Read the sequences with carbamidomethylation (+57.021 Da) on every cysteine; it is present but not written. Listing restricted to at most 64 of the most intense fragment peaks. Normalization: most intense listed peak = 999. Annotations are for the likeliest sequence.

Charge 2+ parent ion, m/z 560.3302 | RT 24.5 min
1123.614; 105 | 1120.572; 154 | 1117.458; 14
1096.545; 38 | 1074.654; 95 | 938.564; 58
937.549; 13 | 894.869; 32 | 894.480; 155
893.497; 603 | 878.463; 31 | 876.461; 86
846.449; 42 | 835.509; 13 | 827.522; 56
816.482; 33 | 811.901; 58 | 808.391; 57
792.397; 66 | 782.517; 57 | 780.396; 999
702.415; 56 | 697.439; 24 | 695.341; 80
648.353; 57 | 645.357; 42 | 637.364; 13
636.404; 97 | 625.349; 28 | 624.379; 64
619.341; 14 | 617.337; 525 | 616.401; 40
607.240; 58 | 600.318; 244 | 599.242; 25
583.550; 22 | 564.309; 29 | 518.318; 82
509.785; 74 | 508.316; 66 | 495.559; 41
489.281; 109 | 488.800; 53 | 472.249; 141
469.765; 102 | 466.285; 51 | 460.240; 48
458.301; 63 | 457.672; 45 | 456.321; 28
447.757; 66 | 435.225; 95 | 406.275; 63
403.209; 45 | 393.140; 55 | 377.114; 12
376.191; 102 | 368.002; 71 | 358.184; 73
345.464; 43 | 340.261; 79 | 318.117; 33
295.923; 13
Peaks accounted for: [(617.337, "y5"), (780.396, "y6 +Y"), (893.497, "y7 +L"), (340.261, "b3 +ILL"), (938.564, "b8"), (600.318, "y5-NH3"), (876.461, "y7-NH3")]
Assignment: ILLYHAVKY
Conf.: likely
Observed mass: 1118.646 Da

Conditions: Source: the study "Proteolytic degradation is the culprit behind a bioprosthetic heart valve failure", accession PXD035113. The sample was sourced from Homo sapiens. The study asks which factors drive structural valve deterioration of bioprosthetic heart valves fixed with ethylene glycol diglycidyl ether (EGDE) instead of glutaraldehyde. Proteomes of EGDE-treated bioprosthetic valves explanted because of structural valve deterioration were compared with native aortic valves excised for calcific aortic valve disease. Cleavage enzyme: trypsin. Spectra were acquired on maXis.